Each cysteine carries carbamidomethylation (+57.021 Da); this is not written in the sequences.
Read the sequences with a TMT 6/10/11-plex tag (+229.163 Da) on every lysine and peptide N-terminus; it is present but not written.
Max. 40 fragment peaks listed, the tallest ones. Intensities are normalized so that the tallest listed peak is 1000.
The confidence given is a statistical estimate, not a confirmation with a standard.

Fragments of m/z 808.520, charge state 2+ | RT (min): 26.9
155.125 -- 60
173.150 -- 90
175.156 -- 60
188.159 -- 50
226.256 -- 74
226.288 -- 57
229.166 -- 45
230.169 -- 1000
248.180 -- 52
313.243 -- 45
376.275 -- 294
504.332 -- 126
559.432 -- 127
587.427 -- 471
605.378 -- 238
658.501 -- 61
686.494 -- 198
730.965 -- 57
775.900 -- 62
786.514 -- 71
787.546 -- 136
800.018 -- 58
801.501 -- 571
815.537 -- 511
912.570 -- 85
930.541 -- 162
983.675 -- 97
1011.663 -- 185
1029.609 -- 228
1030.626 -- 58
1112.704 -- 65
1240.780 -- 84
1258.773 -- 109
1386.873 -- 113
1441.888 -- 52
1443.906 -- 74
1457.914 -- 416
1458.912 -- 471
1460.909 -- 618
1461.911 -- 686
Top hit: KVEPVTQK
Estimated confidence: 0.99
Modifications: only the fixed ones | Theoretical neutral mass: 1615.0277 Da | Intensity explained: 55% | Backbone bonds with an ion: 6 of 7 | Source protein: Band 4.1-like protein 2 (EPB41L2, O43491) | Taxon: Homo sapiens | Measured neutral mass: 1615.025 Da
Fragment annotation: [(376.275, "y_1"), (504.332, "y_2"), (605.378, "y_3"), (801.501, "y_5"), (930.541, "y_6"), (1029.609, "y_7"), (587.427, "b_1"), (686.494, "b_2"), (815.537, "b_3"), (1011.663, "b_5"), (1112.704, "b_6"), (559.432, "a_1"), (658.501, "a_2"), (787.546, "a_3"), (230.169, "tag ion")]

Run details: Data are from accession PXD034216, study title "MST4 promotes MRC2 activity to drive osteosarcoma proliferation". Organism of origin: Homo sapiens. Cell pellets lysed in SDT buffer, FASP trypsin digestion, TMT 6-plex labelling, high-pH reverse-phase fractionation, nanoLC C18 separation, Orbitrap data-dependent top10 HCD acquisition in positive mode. The sample: strain: SaOS-2; material: osteosarcoma cells; tmt mix: MST4 overexpression and empty vector control, three replicates each. The sample was digested using trypsin. Which instrument and fragmentation? Orbitrap Fusion and HCD.